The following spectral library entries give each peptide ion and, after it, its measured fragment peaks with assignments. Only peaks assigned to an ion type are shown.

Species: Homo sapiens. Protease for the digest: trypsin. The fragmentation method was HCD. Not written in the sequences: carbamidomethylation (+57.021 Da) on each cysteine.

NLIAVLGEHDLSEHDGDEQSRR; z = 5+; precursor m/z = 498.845
110.071 50 immonium H
143.117 49 internal AV-CO
157.134 19 internal IA-CO
171.114 43 internal AV
173.129 10 internal LS-CO
175.120 24 y1+
183.113 28 internal LS-H2O
185.128 16 internal IA
200.139 100 a2+
201.123 12 internal LS
228.135 26 b2+
338.181 25 y5++
341.217 14 b3+
424.204 45 y7++
481.717 15 y8++
550.249 26 y9++
560.917 40 y14+++
614.777 12 y10++
622.937 40 y16+++
658.292 24 y11++
660.638 45 y17+++
714.826 36 y12++
772.338 50 y13++
840.871 17 y14++
847.415 9 y7+
905.399 13 y15++
933.908 14 y16++
934.407 19 y16++ isotope
Probability: 99%

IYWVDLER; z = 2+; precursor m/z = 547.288
112.087 3 immonium R-NH3
136.076 98 immonium Y
158.093 4 y1-NH3+
159.092 52 immonium W
175.119 30 y1+
201.124 4 internal DL-CO
229.119 5 internal DL
243.135 3 internal LE
249.160 53 a2+
277.154 9 b2+
287.136 4 y2-NH3+
304.163 3 y2+
322.155 6 internal YW-CO
350.149 5 internal YW
400.220 3 y3-NH3+
400.702 6 y6-NH3++
401.184 4 internal WVD
417.246 31 y3+
515.246 3 y4-NH3+
532.272 28 y4+
631.340 46 y5+
800.401 5 y6-NH3+
817.420 100 y6+
980.485 29 y7+
Probability: 99%

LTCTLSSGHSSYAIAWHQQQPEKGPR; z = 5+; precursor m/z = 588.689
110.071 89 immonium H
133.043 52 immonium C(cam)
136.075 50 immonium Y
159.092 44 immonium W
175.119 28 y1+
187.144 100 a2+
197.129 16 b2-H2O+
215.139 43 b2+
234.092 37 internal TC-CO
244.076 17 internal TC-H2O
262.087 36 internal TC
329.195 24 y3+
342.199 16 y6++
402.210 15 y10+++
457.290 31 y4+
525.281 29 y9-H2O++
602.813 58 y10++
683.387 63 y6+
695.853 22 y11++
696.355 34 y11++ isotope
731.371 45 y12++
784.379 46 y21+++
787.927 14 y13++
811.433 16 y7+
822.071 16 y22+++
823.426 31 y14++
939.507 35 y8+
992.005 29 y17++
1067.566 26 y9+
Probability: 99%

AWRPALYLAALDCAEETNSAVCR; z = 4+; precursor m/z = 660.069
133.043 51 immonium C(cam)
136.075 100 immonium Y
175.120 22 y1+
300.156 23 internal ALD
335.151 22 y2+
429.734 16 b7++
434.221 34 y3+
505.255 33 y4+
521.796 19 b9++
592.287 51 y5+
695.400 48 b6+
706.330 31 y6+
807.382 48 y7+
858.464 94 b7+
936.428 33 y8+
971.547 19 b8+
1065.465 31 y9+
1113.616 20 b10+
1136.511 17 y10+
Probability: 99%

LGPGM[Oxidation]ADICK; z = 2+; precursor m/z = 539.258
127.087 49 internal GP-CO
129.102 37 y1-H2O+
130.086 22 y1-NH3+
133.043 27 immonium C(cam)
143.118 29 a2+
147.113 39 y1+
155.081 29 internal GP
171.113 25 b2+
205.065 8 internal GM[Oxidation]
212.102 7 internal GPG
289.134 8 y2-H2O+
290.116 9 y2-NH3+
302.118 12 internal PGM[Oxidation]
307.143 73 y2+
359.138 6 internal GPGM[Oxidation]
373.155 7 internal PGM[Oxidation]A
420.229 36 y3+
422.204 59 y8-CH4SO++
450.719 21 y9-CH4SO++
454.205 100 y8++
482.718 24 y9++
488.183 26 internal PGM[Oxidation]AD
535.257 22 y4+
606.289 43 y5+
658.287 7 b7+
746.350 62 y7-CH4SO+
753.329 17 y6+
810.347 73 y7+
843.404 17 y8-CH4SO+
900.428 24 y9-CH4SO+
907.409 15 y8+
964.419 23 y9+
Probability: 99%

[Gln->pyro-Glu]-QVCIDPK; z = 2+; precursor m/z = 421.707
129.102 52 y1-H2O+
130.086 29 y1-NH3+
133.043 44 immonium C(cam)
147.113 46 y1+
183.113 41 a2+
211.107 7 b2+
226.155 12 y2-H2O+
244.166 100 y2+
359.196 7 y3+
366.193 3 y6++
371.138 18 b3+
389.148 12 internal CID
472.279 5 y4+
632.309 8 y5+
Probability: 99%